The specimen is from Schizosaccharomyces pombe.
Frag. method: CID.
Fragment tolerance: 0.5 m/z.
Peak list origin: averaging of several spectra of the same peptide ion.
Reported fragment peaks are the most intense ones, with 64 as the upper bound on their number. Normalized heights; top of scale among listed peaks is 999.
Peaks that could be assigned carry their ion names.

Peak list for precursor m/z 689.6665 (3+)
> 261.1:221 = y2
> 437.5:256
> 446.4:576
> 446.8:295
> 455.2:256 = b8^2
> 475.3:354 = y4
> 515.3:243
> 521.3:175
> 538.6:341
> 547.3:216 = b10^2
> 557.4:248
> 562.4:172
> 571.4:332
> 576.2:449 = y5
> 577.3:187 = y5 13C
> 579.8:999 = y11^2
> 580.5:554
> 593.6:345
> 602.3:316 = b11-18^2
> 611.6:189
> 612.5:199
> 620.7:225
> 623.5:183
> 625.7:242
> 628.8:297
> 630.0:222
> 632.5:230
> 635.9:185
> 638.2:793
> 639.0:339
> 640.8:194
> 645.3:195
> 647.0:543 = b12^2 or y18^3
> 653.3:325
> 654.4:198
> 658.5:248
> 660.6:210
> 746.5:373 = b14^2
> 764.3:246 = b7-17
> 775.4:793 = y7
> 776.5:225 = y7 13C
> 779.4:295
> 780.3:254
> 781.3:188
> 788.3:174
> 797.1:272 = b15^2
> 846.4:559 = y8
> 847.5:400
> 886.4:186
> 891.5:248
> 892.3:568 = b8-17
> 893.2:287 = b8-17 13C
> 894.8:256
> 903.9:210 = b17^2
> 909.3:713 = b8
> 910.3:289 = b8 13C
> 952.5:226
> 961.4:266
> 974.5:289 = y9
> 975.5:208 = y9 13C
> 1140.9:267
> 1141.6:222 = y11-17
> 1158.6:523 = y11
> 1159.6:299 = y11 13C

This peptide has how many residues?
The peptide has 19 residues.

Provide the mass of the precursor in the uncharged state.
With 1.00728 as the proton mass, (m/z − 1.00728) × 3 = 2065.978 Da.

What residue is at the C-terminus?
K (lysine).

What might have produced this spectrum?
#1 QQHDASNQPSQAAQTTINK, probability 99%

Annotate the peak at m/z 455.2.
The m/z 455.2 peak is b8^2, meaning the first 8 residues (QQHDASNQ), charge 2+.

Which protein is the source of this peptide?
Maintenance of telomere capping protein 1 (SPCC1322.09, O94548), residues 88 to 106.